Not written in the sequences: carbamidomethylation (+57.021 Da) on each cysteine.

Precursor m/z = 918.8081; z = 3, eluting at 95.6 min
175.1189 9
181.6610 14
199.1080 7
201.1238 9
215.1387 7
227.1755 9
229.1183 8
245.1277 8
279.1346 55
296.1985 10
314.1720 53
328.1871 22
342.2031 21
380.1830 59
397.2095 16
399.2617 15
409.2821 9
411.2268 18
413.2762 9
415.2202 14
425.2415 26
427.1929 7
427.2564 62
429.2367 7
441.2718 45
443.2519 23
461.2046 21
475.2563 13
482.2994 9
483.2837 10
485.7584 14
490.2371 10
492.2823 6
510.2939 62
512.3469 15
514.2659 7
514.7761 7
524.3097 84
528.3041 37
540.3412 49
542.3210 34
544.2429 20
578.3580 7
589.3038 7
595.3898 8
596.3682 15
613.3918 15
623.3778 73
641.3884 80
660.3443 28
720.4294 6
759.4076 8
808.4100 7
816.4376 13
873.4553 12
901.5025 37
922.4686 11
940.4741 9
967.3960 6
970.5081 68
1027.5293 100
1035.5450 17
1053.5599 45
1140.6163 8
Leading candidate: LPAGSNTPTTLPFTDTIGPGGVAVNSNR 0.90
Mods: none; Formula: C119H192N34O41; Precursor error: +1.5 ppm; Intensity explained: 30%; Backbone bonds with an ion: 12 of 27; Protein match: Probable conserved membrane protein (Rv3524, I6X7J6); Residues: 131-158; Protein's organism: Mycobacterium tuberculosis; Observed mass: 2753.402 Da
Peaks accounted for: 1027.5293 is y11, 970.5081 is y10, 510.2939 is internal-PTTLP, 1053.5599 is b11, 660.3443 is y6, 461.2046 is internal-PFTD, 1035.5450 is b11-H2O, 485.7584 is y10++, 816.4376 is y8, 873.4553 is y9, 922.4686 is b10-H2O, 490.2371 is y4, 940.4741 is b10, 175.1189 is y1, 759.4076 is y7, 1140.6163 is y12, 514.2659 is y11++, 427.1929 is internal-PAGSN, 589.3038 is y5

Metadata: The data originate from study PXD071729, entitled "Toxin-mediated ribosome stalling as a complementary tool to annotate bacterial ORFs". The biological source of the sample is Mycobacterium tuberculosis H37Rv. The protease used was trypsin. The spectra were recorded on Orbitrap Eclipse.